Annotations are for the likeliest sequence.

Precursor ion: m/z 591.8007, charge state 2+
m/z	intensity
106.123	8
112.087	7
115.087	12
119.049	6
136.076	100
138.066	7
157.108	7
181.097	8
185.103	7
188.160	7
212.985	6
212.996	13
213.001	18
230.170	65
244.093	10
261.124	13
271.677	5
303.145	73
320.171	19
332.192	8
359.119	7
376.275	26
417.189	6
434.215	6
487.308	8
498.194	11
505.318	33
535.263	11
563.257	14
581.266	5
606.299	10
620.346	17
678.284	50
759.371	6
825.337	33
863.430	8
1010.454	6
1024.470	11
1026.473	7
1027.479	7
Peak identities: 376.275 y1 +K[+229.1629], 505.318 y2 +E, 620.346 y3 +D, 863.430 y5 +NE, 320.171 b2 +YR, 434.215 b3 +N, 563.257 b4 +E, 678.284 b5 +D, 487.308 y2-18, 303.145 b2-17, 417.189 b3-17, 535.263 a4, 244.093 internal NE, 359.119 internal NED, 112.087 R-17 immonium, 136.076 Y immonium, 230.170 intact tag
Likeliest peptide: YRNEDEK[+229.1629] (98%)
Modifications: a TMT 6/10/11-plex tag on K7 | Chemical formula: C47[13C]4H80N13[15N]O18 | Intensity explained: 68% | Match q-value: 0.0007 | From protein: Heat shock 70 kDa protein cognate 4 (Hsc70-4, P11147) | Protein positions: 525-531 | Taxon: Drosophila melanogaster | Order taken from the database: Y1-R2

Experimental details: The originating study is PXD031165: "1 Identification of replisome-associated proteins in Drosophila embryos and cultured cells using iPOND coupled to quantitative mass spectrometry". The sample is from Drosophila melanogaster. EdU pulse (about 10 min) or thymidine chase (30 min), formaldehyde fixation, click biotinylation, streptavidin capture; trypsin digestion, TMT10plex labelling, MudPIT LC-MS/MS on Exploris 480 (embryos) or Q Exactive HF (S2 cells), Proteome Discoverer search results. Sample conditions: material: whole embryos; time: 3-5 h after egg laying (post-MZT); extract: iPOND streptavidin pull-down of EdU-labelled nascent chromatin; multiplexed conditions: EdU pulse and thymidine chase replicates. Proteolytic enzyme: trypsin. Fragmentation was carried out by HCD.